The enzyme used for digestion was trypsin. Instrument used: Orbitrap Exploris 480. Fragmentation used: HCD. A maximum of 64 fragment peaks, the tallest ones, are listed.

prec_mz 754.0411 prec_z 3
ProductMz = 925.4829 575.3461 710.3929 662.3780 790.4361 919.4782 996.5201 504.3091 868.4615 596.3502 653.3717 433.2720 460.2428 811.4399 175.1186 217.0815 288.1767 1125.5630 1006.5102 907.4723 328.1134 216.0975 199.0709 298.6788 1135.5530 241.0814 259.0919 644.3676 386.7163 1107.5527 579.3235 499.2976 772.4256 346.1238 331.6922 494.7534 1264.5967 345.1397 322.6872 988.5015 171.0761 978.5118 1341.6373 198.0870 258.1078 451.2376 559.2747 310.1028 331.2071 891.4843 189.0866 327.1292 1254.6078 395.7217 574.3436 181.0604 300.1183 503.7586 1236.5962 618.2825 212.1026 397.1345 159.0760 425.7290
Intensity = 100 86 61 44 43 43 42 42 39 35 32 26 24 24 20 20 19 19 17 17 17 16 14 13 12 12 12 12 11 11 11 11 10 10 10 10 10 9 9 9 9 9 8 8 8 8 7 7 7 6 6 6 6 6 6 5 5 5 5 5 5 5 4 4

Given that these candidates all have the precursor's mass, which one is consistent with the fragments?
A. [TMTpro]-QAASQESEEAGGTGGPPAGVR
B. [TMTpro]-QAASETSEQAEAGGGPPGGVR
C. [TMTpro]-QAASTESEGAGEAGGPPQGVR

A: [TMTpro]-QAASQESEEAGGTGGPPAGVR. The counts of b and y ions that match are 23 for A, 7 for B and 9 for C.

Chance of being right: 0.99
Assigned peaks:
- 925.48: y11
- 575.35: b3
- 710.39: y8
- 662.38: b4
- 790.44: b5
- 919.48: b6
- 996.52: y12
- 504.31: b2
- 868.46: y10
- 596.35: y6
- 653.37: y7
- 433.27: b1
- 811.44: y9
- 175.12: y1
- 217.08: internal ES
- 1125.56: y13
- 1006.51: b7
- 907.47: y11-H2O
- 328.11: internal ESE-H2O
- 216.10: internal SQ
- 199.07: internal ES-H2O
- 298.68: y6^2
- 1135.55: b8
- 241.08: internal EE-H2O
- 259.09: internal EE
- 644.37: b4-H2O
- 1107.55: y13-H2O
- 579.32: y6-NH3
- 499.30: y5
- 772.43: b5-H2O
- 346.12: internal ESE
- 1264.60: b9
- 345.14: internal SQE
- 988.50: b7-H2O
- 978.51: y12-H2O
- 1341.64: y15
- 198.09: internal SQ-H2O
- 258.11: internal QE
- 331.21: y3
- 891.48: a6
- 189.09: internal ES-CO
- 327.13: internal SQE-H2O
- 1254.61: y14
- 1236.60: y14-H2O
- 212.10: internal GGP
- 159.08: internal AS
- 425.73: y10-H2O^2